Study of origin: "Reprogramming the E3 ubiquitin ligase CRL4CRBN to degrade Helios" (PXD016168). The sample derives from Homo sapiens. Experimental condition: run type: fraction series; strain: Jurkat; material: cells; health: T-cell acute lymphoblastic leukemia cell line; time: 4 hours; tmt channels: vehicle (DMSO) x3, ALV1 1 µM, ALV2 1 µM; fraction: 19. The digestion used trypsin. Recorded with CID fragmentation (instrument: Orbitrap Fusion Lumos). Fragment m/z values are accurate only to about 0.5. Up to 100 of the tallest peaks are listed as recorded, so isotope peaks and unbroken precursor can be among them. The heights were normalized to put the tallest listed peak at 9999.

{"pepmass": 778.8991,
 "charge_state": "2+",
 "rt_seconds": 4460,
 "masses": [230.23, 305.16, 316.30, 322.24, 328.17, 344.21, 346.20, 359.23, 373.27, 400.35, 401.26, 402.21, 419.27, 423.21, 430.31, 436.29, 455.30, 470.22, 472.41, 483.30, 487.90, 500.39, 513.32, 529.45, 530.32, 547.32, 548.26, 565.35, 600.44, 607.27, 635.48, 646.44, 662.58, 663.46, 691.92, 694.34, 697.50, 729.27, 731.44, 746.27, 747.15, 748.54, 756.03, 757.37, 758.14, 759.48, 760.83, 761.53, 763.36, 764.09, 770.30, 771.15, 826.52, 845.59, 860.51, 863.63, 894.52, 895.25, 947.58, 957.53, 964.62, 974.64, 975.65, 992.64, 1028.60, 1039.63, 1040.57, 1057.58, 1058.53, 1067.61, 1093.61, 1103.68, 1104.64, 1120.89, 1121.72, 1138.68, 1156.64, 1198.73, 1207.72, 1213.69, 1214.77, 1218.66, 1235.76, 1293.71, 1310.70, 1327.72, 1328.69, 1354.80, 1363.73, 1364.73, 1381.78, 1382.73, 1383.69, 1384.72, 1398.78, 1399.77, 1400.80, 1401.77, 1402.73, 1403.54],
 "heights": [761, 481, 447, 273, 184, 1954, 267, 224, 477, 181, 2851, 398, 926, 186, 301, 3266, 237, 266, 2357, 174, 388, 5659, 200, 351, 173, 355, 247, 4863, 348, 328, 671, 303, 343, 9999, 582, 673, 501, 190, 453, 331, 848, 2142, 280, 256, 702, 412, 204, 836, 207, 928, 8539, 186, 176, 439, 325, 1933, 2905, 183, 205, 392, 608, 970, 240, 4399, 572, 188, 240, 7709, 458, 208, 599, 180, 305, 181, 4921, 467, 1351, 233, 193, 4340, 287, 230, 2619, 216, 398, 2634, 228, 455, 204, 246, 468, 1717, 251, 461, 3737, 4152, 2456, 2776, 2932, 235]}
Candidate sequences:
#1 (+229.16)-NGVYISEENFR (99%)
Modified residues: a TMT 6/10/11-plex tag on the N-terminus
Share of listed intensity explained: 71%
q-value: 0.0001
Source protein: Kinesin-like protein KIF11 (KIF11, P52732)
Organism: Homo sapiens
Measured neutral mass: 1555.784 Da
Peak labels: 305.16 is y2-NH3 | 316.30 is a1 | 322.24 is y2 | 344.21 is b1 | 373.27 is a2 | 401.26 is b2 | 402.21 is b2 13C | 419.27 is y3-NH3 | 436.29 is y3 | 472.41 is a3 | 500.39 is b3 | 529.45 is y8^2 | 547.32 is y4-H2O | 565.35 is y4 | 635.48 is a4 | 646.44 is b4-NH3 | 663.46 is b4 | 694.34 is y5 | 748.54 is a5 | 759.48 is b5-NH3 | 763.36 is y6-H2O | 770.30 is prec-H2O^2 | 845.59 is b6-H2O | 863.63 is b6 | 894.52 is y7 | 964.62 is a7 | 974.64 is b7-H2O | 992.64 is b7 | 1040.57 is y8-NH3 | 1057.58 is y8 | 1058.53 is y8 13C | 1093.61 is a8 | 1103.68 is b8-H2O | 1104.64 is b8-NH3 | 1121.72 is b8 | 1138.68 is y9-H2O | 1156.64 is y9 | 1213.69 is y10 | 1214.77 is y10 13C | 1218.66 is b9-NH3 | 1235.76 is b9 | 1354.80 is a10 | 1364.73 is b10-H2O | 1382.73 is b10 | 1383.69 is b10 13C